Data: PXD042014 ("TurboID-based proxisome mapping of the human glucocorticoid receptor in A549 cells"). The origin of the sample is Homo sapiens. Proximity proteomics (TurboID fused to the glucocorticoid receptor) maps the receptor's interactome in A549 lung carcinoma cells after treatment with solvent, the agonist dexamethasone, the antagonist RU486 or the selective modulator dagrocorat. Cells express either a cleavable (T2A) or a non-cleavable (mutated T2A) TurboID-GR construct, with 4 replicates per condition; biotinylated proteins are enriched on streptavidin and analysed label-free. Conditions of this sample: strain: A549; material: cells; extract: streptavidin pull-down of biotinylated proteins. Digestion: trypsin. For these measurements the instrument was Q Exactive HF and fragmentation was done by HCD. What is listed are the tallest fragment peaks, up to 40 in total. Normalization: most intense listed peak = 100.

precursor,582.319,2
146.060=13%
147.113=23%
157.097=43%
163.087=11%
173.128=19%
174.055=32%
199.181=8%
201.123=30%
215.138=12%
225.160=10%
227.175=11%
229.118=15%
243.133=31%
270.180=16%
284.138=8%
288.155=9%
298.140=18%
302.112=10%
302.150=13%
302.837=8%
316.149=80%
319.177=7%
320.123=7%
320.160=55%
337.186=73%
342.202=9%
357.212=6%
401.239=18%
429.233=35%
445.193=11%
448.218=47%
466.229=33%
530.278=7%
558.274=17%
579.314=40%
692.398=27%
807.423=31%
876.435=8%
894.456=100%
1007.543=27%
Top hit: GVISDILEW(kyn)K
Conf.: 90%
Modifications: oxidation to kynurenine on W9
Molecular formula: C53H86N12O17
Bonds covered: 8 of 9
Protein: Acetyl-CoA carboxylase 2 (ACACB, O00763)
Precursor neutral mass: 1162.623 Da
Stretches of unproven order: G1-V2
Labelled peaks:
y1 147.113
b2 157.097
IS-CO internal 173.128
IL-CO internal 199.181
IS internal 201.123
LE-CO internal 215.138
IL internal 227.175
DI internal 229.118
LE internal 243.133
b3 270.180
ISD-H2O internal 298.140
EW(kyn)-H2O internal 302.112
ISD internal 316.149
y2-H2O 319.177
EW(kyn) internal 320.123
y2-NH3 320.160
y2 337.186
DIL internal 342.202
b4 357.212
ISDI internal 429.233
y3-H2O 448.218
y3 466.229
y4 579.314
y5 692.398
y6 807.423
y7 894.456
y8 1007.543